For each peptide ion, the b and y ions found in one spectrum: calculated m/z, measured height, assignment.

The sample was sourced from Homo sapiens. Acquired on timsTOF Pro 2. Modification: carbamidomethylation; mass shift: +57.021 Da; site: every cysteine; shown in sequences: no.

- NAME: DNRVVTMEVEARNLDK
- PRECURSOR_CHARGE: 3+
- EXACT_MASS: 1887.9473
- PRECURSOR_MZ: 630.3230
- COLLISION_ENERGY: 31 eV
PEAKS
386.178: 999 b3
473.227: 835 b8++
485.247: 647 b4
489.267: 712 y4
685.363: 737 b6
702.861: 672 y12++
716.405: 410 y6
816.403: 786 b7
830.446: 598 y14++
845.448: 672 y7
871.928: 966 b15++
945.446: 835 b8
1173.557: 500 b10

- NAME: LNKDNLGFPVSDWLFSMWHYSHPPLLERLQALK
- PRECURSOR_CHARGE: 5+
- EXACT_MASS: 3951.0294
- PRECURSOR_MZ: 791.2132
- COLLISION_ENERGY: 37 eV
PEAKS
260.197: 306 y2
585.299: 155 b5
639.401: 999 y11++
698.383: 184 b6
707.930: 506 y12++
751.446: 236 y13++
755.405: 514 b7
800.412: 538 b14++
857.520: 347 y7
901.507: 216 y15++
902.473: 583 b8
917.462: 351 b16++
982.982: 440 b17++
994.547: 660 y16++
1060.067: 342 y17++
1103.583: 689 y18++
1177.117: 416 y19++
1180.741: 269 y10
1233.659: 436 y20++
1277.794: 379 y11
1386.655: 45 b23++

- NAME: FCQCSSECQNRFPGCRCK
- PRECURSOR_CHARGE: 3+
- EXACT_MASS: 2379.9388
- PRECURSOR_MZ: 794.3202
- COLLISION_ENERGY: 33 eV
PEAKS
308.106: 961 b2
777.349: 774 y6
806.351: 548 y12++
973.398: 999 y15++
1037.427: 729 y16++
1037.909: 977 b16++

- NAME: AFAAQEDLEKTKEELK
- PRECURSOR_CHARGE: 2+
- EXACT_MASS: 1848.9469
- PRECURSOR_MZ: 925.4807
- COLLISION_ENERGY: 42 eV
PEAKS
260.197: 999 y2
290.150: 639 b3
618.288: 598 b6
646.377: 802 y5
747.425: 852 y6
1004.562: 540 y8
1103.537: 999 b10
1332.679: 524 b12
1361.716: 197 y11

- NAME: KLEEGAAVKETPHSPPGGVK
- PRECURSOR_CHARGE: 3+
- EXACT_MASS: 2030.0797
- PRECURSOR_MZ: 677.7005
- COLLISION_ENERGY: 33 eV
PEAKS
242.186: 985 b2
554.330: 999 y6
578.814: 896 b11++
641.362: 689 y7
778.421: 558 y8
798.436: 599 b8
875.473: 69 y9
895.458: 62 y18++
976.521: 469 y10
1055.573: 441 b10
1403.764: 62 y14

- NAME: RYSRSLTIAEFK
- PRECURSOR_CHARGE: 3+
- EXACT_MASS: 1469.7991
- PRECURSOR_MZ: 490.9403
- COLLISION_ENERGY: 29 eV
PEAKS
282.156: 53 b4++
294.181: 263 y2
325.672: 64 b5++
382.214: 59 b6++
407.204: 39 b3
423.224: 43 y3
432.738: 103 b7++
489.280: 192 b8++
494.261: 80 y4
524.799: 141 b9++
532.809: 87 y9++
576.325: 129 y10++
589.320: 999 b10++
607.345: 47 y5
657.856: 48 y11++
662.854: 118 b11++
708.393: 68 y6
821.477: 46 y7
908.509: 63 y8
1177.632: 37 b10

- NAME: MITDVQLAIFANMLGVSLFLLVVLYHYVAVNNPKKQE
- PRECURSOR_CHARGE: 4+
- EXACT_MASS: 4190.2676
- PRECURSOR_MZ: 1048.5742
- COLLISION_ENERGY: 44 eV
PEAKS
245.132: 576 b2
560.275: 596 b5
629.362: 695 y5
688.333: 172 b6
795.407: 999 y13++
801.417: 780 b7
872.455: 919 b8
901.483: 582 y15++
985.539: 562 b9
1007.560: 807 y17++
1064.102: 688 y18++
1126.621: 132 y10
1132.607: 337 b10
1137.636: 569 y19++
1203.644: 73 b11
1237.694: 589 y21++
1315.739: 906 y23++
1317.687: 423 b12
1372.281: 132 y24++
1448.728: 364 b13
1494.823: 576 y26++
1530.341: 404 y27++

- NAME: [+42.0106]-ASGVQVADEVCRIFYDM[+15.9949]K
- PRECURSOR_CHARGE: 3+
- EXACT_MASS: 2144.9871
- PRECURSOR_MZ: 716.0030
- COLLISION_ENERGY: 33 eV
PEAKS
258.108: 856 b3
294.148: 731 y2
357.177: 531 b4
360.157: 280 y5++
409.175: 725 y3
485.235: 434 b5
572.238: 588 y4
574.765: 999 y8++
584.304: 594 b6
688.820: 817 y10++
714.351: 645 b13++
719.307: 263 y5
746.334: 817 y11++
781.853: 794 y12++
831.387: 708 y13++
832.391: 514 y6
895.416: 605 y14++
944.950: 502 y15++
973.461: 525 y16++
1016.977: 377 y17++
1376.634: 365 y10